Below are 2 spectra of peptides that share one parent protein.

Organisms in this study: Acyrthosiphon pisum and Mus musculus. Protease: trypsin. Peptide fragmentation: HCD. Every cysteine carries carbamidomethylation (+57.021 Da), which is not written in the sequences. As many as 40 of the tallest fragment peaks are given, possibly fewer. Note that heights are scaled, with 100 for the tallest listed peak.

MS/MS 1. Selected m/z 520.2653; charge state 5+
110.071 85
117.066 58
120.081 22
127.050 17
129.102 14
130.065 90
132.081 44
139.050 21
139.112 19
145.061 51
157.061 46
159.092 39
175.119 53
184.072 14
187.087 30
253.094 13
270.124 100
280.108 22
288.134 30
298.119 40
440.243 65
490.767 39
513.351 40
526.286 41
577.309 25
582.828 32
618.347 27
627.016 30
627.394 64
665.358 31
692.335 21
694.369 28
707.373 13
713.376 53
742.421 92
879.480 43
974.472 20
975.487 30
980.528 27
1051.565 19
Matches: {"EWGSGSDTLRCLALATHDNPLKR": "almost certain"}
Explained peaks:
* 110.071 = imm(H)
* 117.066 = int GS-CO
* 127.050 = int GS-H2O
* 145.061 = int GS
* 159.092 = imm(W)
* 175.119 = y1
* 253.094 = int HD
* 288.134 = a2
* 298.119 = b2-H2O
* 440.243 = y7^2
* 490.767 = y8^2
* 513.351 = y4
* 526.286 = y9^2
* 582.828 = y10^2
* 618.347 = y11^2
* 627.016 = y16^3
* 627.394 = y5
* 665.358 = y17^3
* 694.369 = y18^3
* 713.376 = y19^3
* 742.421 = y6
* 879.480 = y7
* 980.528 = y8
* 1051.565 = y9

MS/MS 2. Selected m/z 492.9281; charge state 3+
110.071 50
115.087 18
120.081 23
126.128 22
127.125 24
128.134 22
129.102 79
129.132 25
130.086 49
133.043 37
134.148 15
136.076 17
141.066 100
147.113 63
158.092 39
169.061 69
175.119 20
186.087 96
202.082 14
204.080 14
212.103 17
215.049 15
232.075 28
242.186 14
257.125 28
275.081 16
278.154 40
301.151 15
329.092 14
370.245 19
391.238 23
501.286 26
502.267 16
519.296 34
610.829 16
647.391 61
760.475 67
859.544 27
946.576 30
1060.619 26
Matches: {"ANACNSVIKQLMK": "almost certain"}
Explained peaks:
* 129.102 = y1-H2O
* 130.086 = y1-NH3
* 133.043 = imm(C(cam))
* 147.113 = y1
* 158.092 = a2
* 169.061 = b2-NH3
* 186.087 = b2
* 202.082 = int NS
* 204.080 = int AC-CO
* 232.075 = int AC
* 242.186 = int IK
* 257.125 = b3
* 275.081 = int CN
* 278.154 = y2
* 301.151 = int NSV
* 370.245 = int IKQ
* 391.238 = y3
* 501.286 = y4-H2O
* 502.267 = y4-NH3
* 519.296 = y4
* 610.829 = y10^2
* 647.391 = y5
* 760.475 = y6
* 859.544 = y7
* 946.576 = y8
* 1060.619 = y9

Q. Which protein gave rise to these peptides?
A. Sarcoplasmic/endoplasmic reticulum calcium ATPase 2 (Atp2a2, O55143, Mus musculus).

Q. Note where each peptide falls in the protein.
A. ANACNSVIKQLMK (468-480), EWGSGSDTLRCLALATHDNPLKR (550-572).

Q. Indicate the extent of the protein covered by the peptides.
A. 36 of 1044 residues (3%).